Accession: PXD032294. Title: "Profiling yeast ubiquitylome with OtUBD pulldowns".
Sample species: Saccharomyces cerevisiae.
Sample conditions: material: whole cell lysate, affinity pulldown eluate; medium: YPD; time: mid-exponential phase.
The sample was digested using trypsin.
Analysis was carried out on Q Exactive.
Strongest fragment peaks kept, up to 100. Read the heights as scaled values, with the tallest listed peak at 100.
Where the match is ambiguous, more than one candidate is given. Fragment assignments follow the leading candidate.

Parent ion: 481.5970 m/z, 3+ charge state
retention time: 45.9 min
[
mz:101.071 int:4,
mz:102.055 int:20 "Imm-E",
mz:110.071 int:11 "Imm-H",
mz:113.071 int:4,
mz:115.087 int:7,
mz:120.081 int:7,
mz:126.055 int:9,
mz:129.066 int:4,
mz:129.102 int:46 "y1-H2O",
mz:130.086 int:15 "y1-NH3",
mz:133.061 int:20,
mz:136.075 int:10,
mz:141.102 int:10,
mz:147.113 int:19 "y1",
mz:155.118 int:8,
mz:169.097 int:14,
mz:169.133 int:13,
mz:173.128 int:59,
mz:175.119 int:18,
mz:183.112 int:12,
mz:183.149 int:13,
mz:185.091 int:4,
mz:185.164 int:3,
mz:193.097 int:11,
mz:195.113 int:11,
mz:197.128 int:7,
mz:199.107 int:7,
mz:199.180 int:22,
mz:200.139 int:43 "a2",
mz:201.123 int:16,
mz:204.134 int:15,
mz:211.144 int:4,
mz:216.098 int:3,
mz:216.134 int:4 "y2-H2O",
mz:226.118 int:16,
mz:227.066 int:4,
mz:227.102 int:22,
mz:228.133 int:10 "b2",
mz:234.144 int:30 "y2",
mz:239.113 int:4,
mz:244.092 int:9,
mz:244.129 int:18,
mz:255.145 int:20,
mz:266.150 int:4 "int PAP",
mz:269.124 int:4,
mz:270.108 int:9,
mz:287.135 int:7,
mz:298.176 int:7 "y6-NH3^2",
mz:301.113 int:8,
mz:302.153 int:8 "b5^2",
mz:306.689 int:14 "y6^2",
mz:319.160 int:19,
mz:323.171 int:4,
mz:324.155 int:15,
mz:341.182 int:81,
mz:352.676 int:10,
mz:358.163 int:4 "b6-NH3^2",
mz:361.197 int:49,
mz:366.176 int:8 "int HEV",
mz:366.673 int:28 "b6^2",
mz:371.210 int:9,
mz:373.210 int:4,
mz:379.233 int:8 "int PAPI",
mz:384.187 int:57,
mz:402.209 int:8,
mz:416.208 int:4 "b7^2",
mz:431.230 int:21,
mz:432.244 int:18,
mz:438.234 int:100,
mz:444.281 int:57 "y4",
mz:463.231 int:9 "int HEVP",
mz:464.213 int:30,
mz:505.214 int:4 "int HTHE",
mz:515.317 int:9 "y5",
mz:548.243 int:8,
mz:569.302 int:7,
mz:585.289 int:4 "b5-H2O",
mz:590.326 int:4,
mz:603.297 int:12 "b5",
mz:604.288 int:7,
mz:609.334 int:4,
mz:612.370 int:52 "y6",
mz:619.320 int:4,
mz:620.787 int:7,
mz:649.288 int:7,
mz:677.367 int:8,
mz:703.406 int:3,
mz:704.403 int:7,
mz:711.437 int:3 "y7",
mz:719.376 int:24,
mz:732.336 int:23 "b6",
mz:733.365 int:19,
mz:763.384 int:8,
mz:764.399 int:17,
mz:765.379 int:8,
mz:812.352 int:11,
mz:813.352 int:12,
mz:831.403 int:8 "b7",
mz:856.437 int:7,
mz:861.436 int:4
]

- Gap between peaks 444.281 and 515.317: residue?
  Taking the difference yields 71.036, in agreement with alanine (A), residue mass 71.037.

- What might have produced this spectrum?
  NLHTHEVPAPISK [0.99]

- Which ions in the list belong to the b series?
  b2, b5, b6 and b7.